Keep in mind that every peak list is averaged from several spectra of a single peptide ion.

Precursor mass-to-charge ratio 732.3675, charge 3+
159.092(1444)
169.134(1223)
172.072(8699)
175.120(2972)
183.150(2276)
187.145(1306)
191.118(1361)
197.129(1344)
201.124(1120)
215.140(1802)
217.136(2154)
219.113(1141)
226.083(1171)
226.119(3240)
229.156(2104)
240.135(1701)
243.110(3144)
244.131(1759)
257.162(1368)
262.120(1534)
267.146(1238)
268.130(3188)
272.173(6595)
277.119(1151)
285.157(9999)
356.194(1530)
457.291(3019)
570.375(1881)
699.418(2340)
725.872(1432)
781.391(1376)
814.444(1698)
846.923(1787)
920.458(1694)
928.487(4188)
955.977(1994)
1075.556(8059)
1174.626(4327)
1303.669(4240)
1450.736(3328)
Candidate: NGLAFNQFEVFNDELGKPR
Est. probability: 0.99
Modified residues: none; Chemical formula: C99H147N27O30; Matched intensity: 79%; Protein: Holo-[acyl-carrier-protein] synthase (acpS, P24224); Protein positions: 70-88; Protein's organism: Escherichia coli; Residues the ladder does not order: N1-G2, N6-Q7, G16-K17
Peak identities: y1 +R = 175.120; y2 +P = 272.173; y4 +GK = 457.291; y5 +L = 570.375; y6 +E = 699.418; y7 +D = 814.444; y8 +N = 928.487; y9 +F = 1075.556; y10 +V = 1174.626; y11 +E = 1303.669; y12 +F = 1450.736; y12++ = 725.872; y14++ +NQ = 846.923; y15++ +F = 920.458; y16++ +A = 955.977; b2 +NG = 172.072; b3 +L = 285.157; b4 +A = 356.194; y13-NH3++ = 781.391; b3-H2O = 267.146; b3-NH3 = 268.130; a3 = 257.162; int AF-CO = 191.118; int AF = 219.113; int NQ = 243.110; int FN = 262.120; int FE = 277.119

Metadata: Biological source: Escherichia coli. Note that fragmentation was by HCD.